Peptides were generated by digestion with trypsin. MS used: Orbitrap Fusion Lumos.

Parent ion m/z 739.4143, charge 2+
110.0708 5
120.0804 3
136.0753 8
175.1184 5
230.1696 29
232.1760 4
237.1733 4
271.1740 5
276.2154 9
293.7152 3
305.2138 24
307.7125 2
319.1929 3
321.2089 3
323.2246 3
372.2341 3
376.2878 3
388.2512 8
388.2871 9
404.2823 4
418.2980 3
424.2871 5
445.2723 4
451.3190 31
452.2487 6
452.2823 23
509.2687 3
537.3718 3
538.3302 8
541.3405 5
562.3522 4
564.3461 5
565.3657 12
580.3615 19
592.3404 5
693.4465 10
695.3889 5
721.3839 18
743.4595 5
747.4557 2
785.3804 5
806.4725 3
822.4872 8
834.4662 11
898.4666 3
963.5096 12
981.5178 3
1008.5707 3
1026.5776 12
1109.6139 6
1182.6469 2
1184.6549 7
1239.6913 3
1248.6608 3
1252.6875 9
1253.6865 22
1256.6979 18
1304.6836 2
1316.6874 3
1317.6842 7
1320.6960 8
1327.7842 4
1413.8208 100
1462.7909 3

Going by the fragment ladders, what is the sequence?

The precursor appears at m/z 739.4143 with charge 2+; its neutral mass is 1476.814 Da.

From the C-terminus, the y series, with water plus one proton (19.018) as its origin:
y1 451.3190: +432.3012 = K(+304.21)
y2 580.3615: +129.0425 = E
y3 693.4465: +113.0850 = L/I
y4 822.4872: +129.0407 = E
y6 1026.5776: +204.0904 = a gap, perhaps F + G
What is left from the last y ion to MH+: 451.24 = M(+15.99) with the terminal +304.21

b-ion series, N-terminus onward, starting at 1.007 (a proton):
b1 452.2487: +451.2414 = M(+15.99) with the terminal +304.21
b2 509.2687: +57.0200 = G
b4 785.3804: +276.1117 = a gap, perhaps E + F
b5 898.4666: +113.0862 = L/I
Whole peptide (MH+, less water) minus the last b ion: 561.34 = a gap, perhaps E + K(+304.21)

From b 509.2687, y 822.4872 and the neutral mass: 147.07 = F

For the matched peptide, [+304.2071]-M[+15.9949]GFEIEK[+304.2071], the calculated mass is 1476.814 Da. The ladders do not distinguish L from I.

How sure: high, 99%
Peak assignments:
120.0804 immonium F
305.2138 tag ion
445.2723 b2-CH4SO
451.3190 y1
452.2487 b1
509.2687 b2
562.3522 y2-H2O
580.3615 y2
592.3404 b3-CH4SO
693.4465 y3
721.3839 b4-CH4SO
785.3804 b4
822.4872 y4
834.4662 b5-CH4SO
898.4666 b5
963.5096 b6-CH4SO
1008.5707 y6-H2O
1026.5776 y6